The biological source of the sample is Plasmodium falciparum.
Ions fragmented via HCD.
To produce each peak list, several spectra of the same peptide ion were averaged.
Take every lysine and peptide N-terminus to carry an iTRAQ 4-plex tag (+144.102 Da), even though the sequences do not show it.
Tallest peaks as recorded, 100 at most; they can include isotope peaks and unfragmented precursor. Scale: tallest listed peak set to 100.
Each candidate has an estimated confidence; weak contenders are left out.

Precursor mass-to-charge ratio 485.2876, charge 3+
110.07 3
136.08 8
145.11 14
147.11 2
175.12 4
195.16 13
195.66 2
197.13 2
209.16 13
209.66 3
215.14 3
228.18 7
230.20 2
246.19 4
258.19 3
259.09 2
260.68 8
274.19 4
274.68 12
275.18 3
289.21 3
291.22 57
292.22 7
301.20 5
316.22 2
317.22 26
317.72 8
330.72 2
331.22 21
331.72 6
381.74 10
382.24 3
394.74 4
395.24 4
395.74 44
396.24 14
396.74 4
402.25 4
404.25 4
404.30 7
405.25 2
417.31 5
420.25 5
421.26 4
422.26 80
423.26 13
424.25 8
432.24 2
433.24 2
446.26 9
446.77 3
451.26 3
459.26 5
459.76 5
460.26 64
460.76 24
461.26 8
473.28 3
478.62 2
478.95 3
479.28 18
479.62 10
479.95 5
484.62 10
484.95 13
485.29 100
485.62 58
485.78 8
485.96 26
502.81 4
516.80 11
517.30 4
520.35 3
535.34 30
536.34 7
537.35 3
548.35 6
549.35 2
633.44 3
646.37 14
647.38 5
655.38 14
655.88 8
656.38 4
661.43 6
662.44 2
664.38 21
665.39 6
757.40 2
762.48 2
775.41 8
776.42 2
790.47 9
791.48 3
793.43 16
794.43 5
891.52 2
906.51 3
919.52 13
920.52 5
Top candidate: KMLEEIMK, confident, 99%
Modifications: only the fixed ones
Formula: C56[13C]9H116N13[15N]3O16S2
Matched intensity: 76%
Bond coverage: 7 of 7
Annotated peaks: 291.22 (y1 +K) | 422.26 (y2 +M) | 535.34 (y3 +I) | 664.38 (y4 +E) | 793.43 (y5 +E) | 906.51 (y6 +L) | 417.31 (b1 +K) | 209.16 (b1 2+) | 548.35 (b2 +M) | 274.68 (b2 2+) | 661.43 (b3 +L) | 331.22 (b3 2+) | 790.47 (b4 +E) | 395.74 (b4 2+) | 919.52 (b5 +E) | 460.26 (b5 2+) | 516.80 (b6 2+ +I) | 274.19 (y1-NH3) | 404.25 (y2-H2O) | 646.37 (y4-H2O) | 775.41 (y5-H2O) | 451.26 (b5-H2O 2+) | 520.35 (a2) | 633.44 (a3) | 762.48 (a4) | 891.52 (a5) | 479.28 (p-H2O 3+) | 485.29 (p 3+) | 259.09 (int. EE) | 145.11 (whole tag) | 209.66 (b1 2+ 13C) | 275.18 (b2 2+ 13C) | 292.22 (y1 13C) | 331.72 (b3 2+ 13C) | 396.24 (b4 2+ 13C) | 396.74 (b4 2+ 13C2) | 405.25 (y2-H2O 13C) | 423.26 (y2 13C) | 460.76 (b5 2+ 13C) | 461.26 (b5 2+ 13C2) | 479.62 (p-H2O 3+ 13C) | 479.95 (p-H2O 3+ 13C2) | 485.62 (p 3+ 13C) | 485.96 (p 3+ 13C2) | 517.30 (b6 2+ 13C) | 536.34 (y3 13C) | 537.35 (y3 13C2) | 549.35 (b2 13C) | 647.38 (y4-H2O 13C) | 662.44 (b3 13C) | 665.39 (y4 13C) | 776.42 (y5-H2O 13C) | 791.48 (b4 13C) | 794.43 (y5 13C) | 920.52 (b5 13C)